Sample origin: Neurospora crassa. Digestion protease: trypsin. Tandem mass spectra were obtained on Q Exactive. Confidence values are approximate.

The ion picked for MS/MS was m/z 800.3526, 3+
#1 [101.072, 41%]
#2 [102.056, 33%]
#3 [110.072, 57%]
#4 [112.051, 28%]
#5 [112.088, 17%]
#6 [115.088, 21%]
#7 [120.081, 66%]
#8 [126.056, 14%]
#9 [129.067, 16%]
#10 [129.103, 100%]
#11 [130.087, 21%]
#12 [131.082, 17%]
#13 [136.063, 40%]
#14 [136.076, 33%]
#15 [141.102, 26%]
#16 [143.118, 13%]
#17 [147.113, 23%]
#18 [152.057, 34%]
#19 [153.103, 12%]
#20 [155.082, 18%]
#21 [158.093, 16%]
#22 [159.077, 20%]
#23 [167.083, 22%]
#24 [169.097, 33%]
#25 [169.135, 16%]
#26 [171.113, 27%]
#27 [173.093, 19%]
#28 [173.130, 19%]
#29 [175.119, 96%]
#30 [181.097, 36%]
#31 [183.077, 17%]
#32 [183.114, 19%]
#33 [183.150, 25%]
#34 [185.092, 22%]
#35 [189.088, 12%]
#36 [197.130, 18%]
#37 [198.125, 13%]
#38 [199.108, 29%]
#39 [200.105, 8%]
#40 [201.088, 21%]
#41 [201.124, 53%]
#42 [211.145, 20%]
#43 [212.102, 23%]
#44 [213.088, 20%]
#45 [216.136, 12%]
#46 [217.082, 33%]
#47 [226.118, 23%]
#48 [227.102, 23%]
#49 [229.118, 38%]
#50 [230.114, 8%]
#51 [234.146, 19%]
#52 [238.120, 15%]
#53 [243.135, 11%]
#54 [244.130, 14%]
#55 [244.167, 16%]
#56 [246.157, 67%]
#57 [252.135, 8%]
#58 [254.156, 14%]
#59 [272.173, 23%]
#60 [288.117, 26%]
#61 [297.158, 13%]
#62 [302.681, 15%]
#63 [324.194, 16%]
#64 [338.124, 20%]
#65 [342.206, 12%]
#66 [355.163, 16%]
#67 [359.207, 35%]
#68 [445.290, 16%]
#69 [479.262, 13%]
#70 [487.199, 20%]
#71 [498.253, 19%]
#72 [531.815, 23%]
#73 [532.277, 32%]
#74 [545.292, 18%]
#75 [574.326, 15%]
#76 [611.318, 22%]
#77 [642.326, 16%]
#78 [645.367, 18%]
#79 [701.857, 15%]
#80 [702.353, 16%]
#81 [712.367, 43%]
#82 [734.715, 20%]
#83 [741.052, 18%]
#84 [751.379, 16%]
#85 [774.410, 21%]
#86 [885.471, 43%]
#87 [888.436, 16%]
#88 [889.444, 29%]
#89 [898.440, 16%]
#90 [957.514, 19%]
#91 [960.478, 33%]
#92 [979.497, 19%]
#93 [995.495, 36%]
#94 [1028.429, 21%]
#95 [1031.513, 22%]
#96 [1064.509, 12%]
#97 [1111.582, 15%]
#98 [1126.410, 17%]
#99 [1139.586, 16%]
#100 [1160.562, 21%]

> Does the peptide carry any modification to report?
Yes. To be listed: phosphorylation on S7.

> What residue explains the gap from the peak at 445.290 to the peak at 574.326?
Subtraction gives 129.036, which matches the residue mass of glutamate (E) (129.043).

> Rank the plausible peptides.
1. KDAVEDS(ph)DDAIEAADEAEAAKR: fairly confident

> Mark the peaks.
immonium E at 102.06; immonium R-NH3 at 112.09; y1-NH3 at 158.09; y1 at 175.12; b4-NH3^2 at 199.11; a2 at 216.14; b2-H2O at 226.12; b2-NH3 at 227.10; b2 at 244.13; b3-H2O at 297.16; y4 at 445.29; y5 at 574.33; y6 at 645.37; y7 at 774.41; y8 at 889.44; y9 at 960.48; b10-H3PO4 at 1028.43; y10 at 1031.51; b10 at 1126.41; y11 at 1160.56

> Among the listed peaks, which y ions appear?
y1, y4, y5, y6, y7, y8, y9, y10 and y11.